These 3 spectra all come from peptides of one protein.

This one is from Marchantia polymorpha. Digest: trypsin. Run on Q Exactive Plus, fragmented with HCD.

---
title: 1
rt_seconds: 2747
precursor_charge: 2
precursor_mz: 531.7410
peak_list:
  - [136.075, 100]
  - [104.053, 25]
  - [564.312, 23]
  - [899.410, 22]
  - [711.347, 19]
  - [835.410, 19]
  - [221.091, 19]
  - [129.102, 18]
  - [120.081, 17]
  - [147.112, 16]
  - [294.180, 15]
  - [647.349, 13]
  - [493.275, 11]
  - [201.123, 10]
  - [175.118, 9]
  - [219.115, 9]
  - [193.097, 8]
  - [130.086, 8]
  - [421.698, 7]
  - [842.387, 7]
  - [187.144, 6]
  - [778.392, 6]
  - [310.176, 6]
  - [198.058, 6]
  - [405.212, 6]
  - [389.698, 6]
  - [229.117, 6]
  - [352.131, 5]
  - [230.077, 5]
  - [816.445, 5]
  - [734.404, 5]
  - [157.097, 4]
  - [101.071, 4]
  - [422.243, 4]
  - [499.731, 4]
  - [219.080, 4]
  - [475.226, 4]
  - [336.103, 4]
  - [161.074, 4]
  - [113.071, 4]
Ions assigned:
mz,ion
147.112,y1 +K
294.180,y2 +F
422.243,y3 +Q
493.275,y4 +A
564.312,y5 +A
711.347,y6 +M[Oxidation]
842.387,y7 +M
421.698,y7++
899.410,y8 +G
221.091,b2 +YG
352.131,b3 +M
129.102,y1-H2O
130.086,y1-NH3
405.212,y3-NH3
647.349,y6-CH4SO
778.392,y7-CH4SO
389.698,y7-CH4SO++
835.410,y8-CH4SO
193.097,a2
219.080,int(M[Oxidation]A)
336.103,int(GMM[Oxidation])
101.071,immonium Q
104.053,immonium M
120.081,immonium F
136.075,immonium Y
Rank 1: YGMM[Oxidation]AAQFK
Assignment confidence: 99%

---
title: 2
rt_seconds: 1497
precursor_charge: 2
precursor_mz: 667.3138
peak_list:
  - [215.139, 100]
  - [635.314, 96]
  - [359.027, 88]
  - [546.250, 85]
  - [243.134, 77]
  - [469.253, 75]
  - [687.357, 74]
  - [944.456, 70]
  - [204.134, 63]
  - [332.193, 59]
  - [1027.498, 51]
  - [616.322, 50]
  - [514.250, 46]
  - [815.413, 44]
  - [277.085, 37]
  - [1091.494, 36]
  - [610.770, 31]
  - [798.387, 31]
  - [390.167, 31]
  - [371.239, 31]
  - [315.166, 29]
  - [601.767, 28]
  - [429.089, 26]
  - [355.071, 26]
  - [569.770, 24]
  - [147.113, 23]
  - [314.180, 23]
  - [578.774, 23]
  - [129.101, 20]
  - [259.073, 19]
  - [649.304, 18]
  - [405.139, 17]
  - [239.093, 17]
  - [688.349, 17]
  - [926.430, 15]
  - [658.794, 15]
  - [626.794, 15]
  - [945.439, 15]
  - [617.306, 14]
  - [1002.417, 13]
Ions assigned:
mz,ion
147.113,y1 +K
204.134,y2 +G
332.193,y3 +Q
469.253,y4 +H
616.322,y5 +F
687.357,y6 +A
815.413,y7 +Q
944.456,y8 +E
1091.494,y9 +M[Oxidation]
546.250,y9++
610.770,y10++ +E
243.134,b2 +LE
390.167,b3 +M[Oxidation]
129.101,y1-H2O
314.180,y3-H2O
315.166,y3-NH3
798.387,y7-NH3
1027.498,y9-CH4SO
514.250,y9-CH4SO++
578.774,y10-CH4SO++
601.767,y10-H2O++
215.139,a2
635.314,parent-CH4SO++
658.794,parent-NH3++
259.073,int(EM[Oxidation]-H2O)
277.085,int(EM[Oxidation])
Rank 1: LEM[Oxidation]EQAFHQGK
Assignment confidence: 99%

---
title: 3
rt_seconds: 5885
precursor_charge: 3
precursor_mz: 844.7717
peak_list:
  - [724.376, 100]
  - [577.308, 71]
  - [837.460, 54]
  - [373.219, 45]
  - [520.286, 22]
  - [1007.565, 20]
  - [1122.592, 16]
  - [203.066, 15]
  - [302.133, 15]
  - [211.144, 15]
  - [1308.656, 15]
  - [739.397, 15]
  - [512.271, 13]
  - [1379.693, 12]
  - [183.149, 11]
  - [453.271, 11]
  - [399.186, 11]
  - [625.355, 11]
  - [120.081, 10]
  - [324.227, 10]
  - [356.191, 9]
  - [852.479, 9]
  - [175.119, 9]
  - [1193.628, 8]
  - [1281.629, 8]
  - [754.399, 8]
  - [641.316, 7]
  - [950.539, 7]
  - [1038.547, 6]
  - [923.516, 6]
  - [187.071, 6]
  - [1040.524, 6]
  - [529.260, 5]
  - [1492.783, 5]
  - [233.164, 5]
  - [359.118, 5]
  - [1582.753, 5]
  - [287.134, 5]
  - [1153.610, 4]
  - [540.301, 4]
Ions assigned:
mz,ion
175.119,y1 +R
373.219,y3 +PT
520.286,y4 +F
577.308,y5 +G
724.376,y6 +F
837.460,y7 +I
950.539,y8 +L
1007.565,y9 +G
1122.592,y10 +D
1193.628,y11 +A
1308.656,y12 +D
1379.693,y13 +A
1492.783,y14 +L
203.066,b2 +SD
302.133,b3 +V
399.186,b4 +P
512.271,b5 +I
625.355,b6 +I
754.399,b7 +E
1040.524,b10 +SAQ
1153.610,b11 +L
1582.753,b16
356.191,y3-NH3
183.149,int(PI-CO)
187.071,int(AD)
211.144,int(PI)
287.134,int(SAQ)
324.227,int(PII)
359.118,int(DADG)
453.271,int(PIIE)
540.301,int(PIIES)
120.081,immonium F
Rank 1: SDVPIIESAQLADADGLIFGFPTR
Assignment confidence: 99%

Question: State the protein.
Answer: NAD(P)H dehydrogenase (quinone) (AXG93_4085s1300, A0A176WHV2).

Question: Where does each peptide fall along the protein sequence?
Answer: SDVPIIESAQLADADGLIFGFPTR (58-81), YGMMAAQFK (82-90), LEMEQAFHQGK (180-190).

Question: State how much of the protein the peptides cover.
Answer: 22%, that is 44 of 204 residues.